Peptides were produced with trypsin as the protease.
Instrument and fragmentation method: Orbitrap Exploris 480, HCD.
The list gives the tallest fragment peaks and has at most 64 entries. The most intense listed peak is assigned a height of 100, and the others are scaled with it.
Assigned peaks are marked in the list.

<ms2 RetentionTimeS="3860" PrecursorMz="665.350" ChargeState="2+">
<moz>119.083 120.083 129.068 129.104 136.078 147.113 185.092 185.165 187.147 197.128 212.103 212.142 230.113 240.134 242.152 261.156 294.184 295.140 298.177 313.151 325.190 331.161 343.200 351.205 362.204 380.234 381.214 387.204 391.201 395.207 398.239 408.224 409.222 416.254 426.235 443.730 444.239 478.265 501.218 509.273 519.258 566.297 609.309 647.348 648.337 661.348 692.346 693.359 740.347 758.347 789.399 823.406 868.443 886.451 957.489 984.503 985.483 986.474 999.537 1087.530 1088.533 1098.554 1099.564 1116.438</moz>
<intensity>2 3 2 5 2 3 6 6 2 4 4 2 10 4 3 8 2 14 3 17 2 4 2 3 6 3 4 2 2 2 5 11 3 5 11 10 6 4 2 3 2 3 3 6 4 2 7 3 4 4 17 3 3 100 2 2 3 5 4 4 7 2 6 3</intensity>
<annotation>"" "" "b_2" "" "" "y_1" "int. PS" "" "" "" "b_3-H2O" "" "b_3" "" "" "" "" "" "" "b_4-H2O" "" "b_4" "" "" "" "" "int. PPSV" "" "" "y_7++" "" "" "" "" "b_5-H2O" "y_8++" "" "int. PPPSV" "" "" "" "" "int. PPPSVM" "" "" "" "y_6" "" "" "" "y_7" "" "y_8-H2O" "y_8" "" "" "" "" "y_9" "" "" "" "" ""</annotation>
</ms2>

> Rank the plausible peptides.
GATTLPPPSVMMK, 99%

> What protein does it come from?
Flavin-containing monooxygenase 1 (Fmo1, P36365), residues 395 to 407.